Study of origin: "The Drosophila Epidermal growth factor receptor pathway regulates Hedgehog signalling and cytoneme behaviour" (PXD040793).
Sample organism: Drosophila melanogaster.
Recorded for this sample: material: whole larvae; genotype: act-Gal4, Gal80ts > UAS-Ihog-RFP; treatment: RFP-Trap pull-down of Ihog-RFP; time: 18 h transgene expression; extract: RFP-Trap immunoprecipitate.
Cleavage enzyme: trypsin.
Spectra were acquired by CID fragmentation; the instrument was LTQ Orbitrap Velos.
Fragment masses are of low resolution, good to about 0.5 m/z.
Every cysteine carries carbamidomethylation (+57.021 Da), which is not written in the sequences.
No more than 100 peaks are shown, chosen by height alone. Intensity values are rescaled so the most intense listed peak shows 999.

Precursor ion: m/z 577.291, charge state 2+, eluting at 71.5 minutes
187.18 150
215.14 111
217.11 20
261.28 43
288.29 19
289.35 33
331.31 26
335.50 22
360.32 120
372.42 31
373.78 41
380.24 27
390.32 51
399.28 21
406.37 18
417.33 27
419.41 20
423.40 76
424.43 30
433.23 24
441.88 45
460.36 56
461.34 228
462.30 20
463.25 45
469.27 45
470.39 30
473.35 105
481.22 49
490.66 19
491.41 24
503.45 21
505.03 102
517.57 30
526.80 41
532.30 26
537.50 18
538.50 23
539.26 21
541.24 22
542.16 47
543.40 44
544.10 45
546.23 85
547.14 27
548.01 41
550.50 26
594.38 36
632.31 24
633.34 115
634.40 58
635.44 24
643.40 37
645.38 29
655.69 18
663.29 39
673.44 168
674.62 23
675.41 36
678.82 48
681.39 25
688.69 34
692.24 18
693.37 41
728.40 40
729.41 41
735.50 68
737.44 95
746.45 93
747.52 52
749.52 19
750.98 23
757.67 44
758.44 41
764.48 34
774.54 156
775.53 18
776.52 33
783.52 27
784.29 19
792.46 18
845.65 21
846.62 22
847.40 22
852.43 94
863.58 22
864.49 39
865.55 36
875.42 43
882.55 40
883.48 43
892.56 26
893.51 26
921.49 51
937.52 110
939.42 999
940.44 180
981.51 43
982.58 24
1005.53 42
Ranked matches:
1. TLSDYLAENK	0.99
Modifications: none; Chemical formula: C50H80N12O19; Cleavages seen: 6 of 9; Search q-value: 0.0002; Order not fixed by the main ion series: T1-L2, Y5-L6, N9-K10
Fragment assignments: a2 at 187.18 | b2 at 215.14 | y2 at 261.28 | y6-H2O++ at 360.32 | y3 at 390.32 | b4-H2O at 399.28 | y4 at 461.34 | y4 isotope at 462.30 | b6-H2O at 675.41 | b6 at 693.37 | y6 at 737.44 | b7-H2O at 746.45 | b7-H2O isotope at 747.52 | b7 at 764.48 | y7 at 852.43 | b8-H2O at 875.42 | y8-H2O at 921.49 | y8 at 939.42 | y8 isotope at 940.44